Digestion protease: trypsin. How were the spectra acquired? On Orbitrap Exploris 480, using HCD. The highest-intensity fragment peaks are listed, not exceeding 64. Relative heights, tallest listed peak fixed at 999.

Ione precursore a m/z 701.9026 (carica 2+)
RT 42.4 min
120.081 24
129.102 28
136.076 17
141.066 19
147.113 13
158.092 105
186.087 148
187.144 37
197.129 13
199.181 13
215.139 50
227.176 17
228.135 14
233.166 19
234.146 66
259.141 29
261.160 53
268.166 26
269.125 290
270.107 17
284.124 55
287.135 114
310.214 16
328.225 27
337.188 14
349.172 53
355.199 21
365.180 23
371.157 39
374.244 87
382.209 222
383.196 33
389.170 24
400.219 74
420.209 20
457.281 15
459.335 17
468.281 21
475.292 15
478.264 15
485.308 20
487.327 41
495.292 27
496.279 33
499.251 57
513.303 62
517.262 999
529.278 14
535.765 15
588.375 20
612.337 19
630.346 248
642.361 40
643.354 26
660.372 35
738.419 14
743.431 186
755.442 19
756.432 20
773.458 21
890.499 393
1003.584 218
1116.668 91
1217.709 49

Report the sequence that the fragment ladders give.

From precursor m/z 701.9026 and charge 2+, the neutral mass comes to 1401.791 Da.

y ladder, read from the C-terminal end, beginning with water plus a proton (19.018):
y1 147.113: +128.095 = K
y2 234.146: +87.033 = S
y3 349.172: +115.026 = D
y4 420.209: +71.037 = A
y5 517.262: +97.053 = P
y6 630.346: +113.084 = L/I
y7 743.431: +113.085 = L/I
y8 890.499: +147.068 = F
y9 1003.584: +113.085 = L/I
y10 1116.668: +113.084 = L/I
y11 1217.709: +101.041 = T
Final y -> MH+: 185.09 = a gap, perhaps A + N, or G + Q

b series, read from the N-terminus, beginning at a proton (1.007):
b2 186.087: +185.080 = a gap, perhaps A + N, or G + Q
b3 287.135: +101.048 = T
b4 400.219: +113.084 = L/I
b5 513.303: +113.084 = L/I
b6 660.372: +147.069 = F
b7 773.458: +113.086 = L/I

The steps fix [gap 185.080]TLLFLLPADSK, where a mass stands for residues that they leave open. Mass does not tell L from I, so L stands for either.

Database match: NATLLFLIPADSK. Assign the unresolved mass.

Gap 185.080 -> NA (185.080)
Peptide mass: 1401.787 Da (calculated).

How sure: 99%
Explained peaks:
120.081: Imm-F
129.102: y1-18
147.113: y1
158.092: a2
186.087: b2
187.144: int(TL-28)
197.129: int(TL-18)
199.181: int(LL-28)
215.139: int(TL)
227.176: int(LL)
233.166: int(LF-28)
234.146: y2
259.141: a3
261.160: int(LF)
269.125: b3-18
270.107: b3-17
284.124: int(PAD)
287.135: b3
310.214: int(TLL-18)
328.225: int(TLL)
349.172: y3
371.157: int(PADS)
374.244: int(LLF)
382.209: b4-18
383.196: b4-17
400.219: b4
420.209: y4
475.292: int(TLLF)
485.308: a5
487.327: int(LLFL)
495.292: b5-18
496.279: b5-17
499.251: y5-18
513.303: b5
517.262: y5
612.337: y6-18
630.346: y6
642.361: b6-18
660.372: b6
743.431: y7
755.442: b7-18
756.432: b7-17
773.458: b7
890.499: y8
1003.584: y9
1116.668: y10
1217.709: y11